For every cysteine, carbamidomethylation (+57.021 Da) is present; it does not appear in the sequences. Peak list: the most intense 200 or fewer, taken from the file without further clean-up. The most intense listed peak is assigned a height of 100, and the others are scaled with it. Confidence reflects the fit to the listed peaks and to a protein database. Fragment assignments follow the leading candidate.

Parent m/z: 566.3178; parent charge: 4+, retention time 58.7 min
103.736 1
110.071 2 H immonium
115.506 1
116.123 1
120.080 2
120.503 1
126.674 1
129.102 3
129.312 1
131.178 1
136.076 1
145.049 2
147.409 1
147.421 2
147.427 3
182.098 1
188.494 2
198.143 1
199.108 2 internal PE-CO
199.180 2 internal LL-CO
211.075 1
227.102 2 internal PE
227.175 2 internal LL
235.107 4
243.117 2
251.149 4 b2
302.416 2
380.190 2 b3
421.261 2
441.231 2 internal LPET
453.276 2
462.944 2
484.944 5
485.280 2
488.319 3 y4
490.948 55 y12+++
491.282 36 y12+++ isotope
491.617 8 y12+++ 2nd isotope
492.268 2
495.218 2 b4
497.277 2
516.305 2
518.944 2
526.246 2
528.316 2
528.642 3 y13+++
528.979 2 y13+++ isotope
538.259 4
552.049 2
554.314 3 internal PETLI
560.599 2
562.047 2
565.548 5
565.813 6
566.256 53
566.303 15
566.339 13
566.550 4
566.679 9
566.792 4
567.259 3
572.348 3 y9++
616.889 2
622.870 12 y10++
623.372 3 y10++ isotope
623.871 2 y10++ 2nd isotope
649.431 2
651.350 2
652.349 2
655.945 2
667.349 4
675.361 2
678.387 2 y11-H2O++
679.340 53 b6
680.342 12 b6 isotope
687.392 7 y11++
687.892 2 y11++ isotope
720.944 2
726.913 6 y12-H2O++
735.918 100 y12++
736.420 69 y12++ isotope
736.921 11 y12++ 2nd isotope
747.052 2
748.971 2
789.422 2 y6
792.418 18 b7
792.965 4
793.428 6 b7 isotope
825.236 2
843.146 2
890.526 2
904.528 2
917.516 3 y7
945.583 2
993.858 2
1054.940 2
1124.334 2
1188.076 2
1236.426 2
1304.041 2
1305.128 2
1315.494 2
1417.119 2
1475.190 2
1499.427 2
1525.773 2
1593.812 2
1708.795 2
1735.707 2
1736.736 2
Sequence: HLEDALLPETLIKWDSLLR
Reliability: firm
Modified residues: none
Molecular formula: C104H168N26O30
Monoisotopic mass: 2261.2420 Da
Matched intensity: 65%
Backbone bonds with an ion: 11 of 18
Residues whose order the peaks leave open: H1-L2, A5-L6, W14-D15, S16-R19

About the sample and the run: Sample conditions: run type: standard. Fragmented using HCD. Sample: chemically synthesised peptides.